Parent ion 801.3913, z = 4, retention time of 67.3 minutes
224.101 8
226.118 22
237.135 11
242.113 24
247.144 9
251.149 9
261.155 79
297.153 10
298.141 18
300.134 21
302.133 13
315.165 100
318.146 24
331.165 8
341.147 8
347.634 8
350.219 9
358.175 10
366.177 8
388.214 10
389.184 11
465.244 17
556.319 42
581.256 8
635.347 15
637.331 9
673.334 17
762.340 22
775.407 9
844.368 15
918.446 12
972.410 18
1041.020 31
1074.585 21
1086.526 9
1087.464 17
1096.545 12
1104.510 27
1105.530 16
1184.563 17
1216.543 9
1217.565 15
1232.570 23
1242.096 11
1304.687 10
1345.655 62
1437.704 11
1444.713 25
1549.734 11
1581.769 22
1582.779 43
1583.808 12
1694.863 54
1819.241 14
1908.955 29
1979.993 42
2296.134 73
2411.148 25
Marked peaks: y2 at 261.16, y7 at 762.34, y8 at 918.45, y10 at 1104.51, y11 at 1232.57, y12 at 1345.66, y12 2+ at 673.33, y13 at 1444.71, y14 at 1581.77, y15 at 1694.86, y17 at 1908.96, y18 at 1979.99, y19 2+ at 1041.02, y21 at 2296.13, y22 at 2411.15, b3 at 315.17, y3-H2O at 358.18, y20-NH3 2+ at 1096.55, y29-NH3 2+ at 1549.73, b3-H2O at 297.15, b3-NH3 at 298.14, internal-HV at 237.14, internal-VF at 247.14, internal-IH at 251.15, internal-IHV at 350.22, internal-DIH at 366.18, internal-VDIH at 465.24
Suggested sequence: SQVFSTAADSQTAVDIHVLQGERPMSADNK
Assignment confidence: very high, 99%
Modifications: none | Formula: C134H216N40O49S | Calculated monoisotopic mass: 3201.5361 Da | Intensity explained: 62% | Backbone bonds with an ion: 15 of 29 | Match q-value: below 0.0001 | Protein match: Chaperone protein DnaK (dnaK, P05646) | Order taken from the database: S1-V3, F4-A8, S10-Q11, V14-D15, G21-E22, P24-D28, N29-K30

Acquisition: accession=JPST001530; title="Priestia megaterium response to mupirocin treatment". organism=Priestia megaterium NBRC 15308 = ATCC 14581. Sample details: strain: NBRC 15308 (ATCC 14581). Digestion was done with trypsin. Tandem mass spectra were obtained on Q Exactive.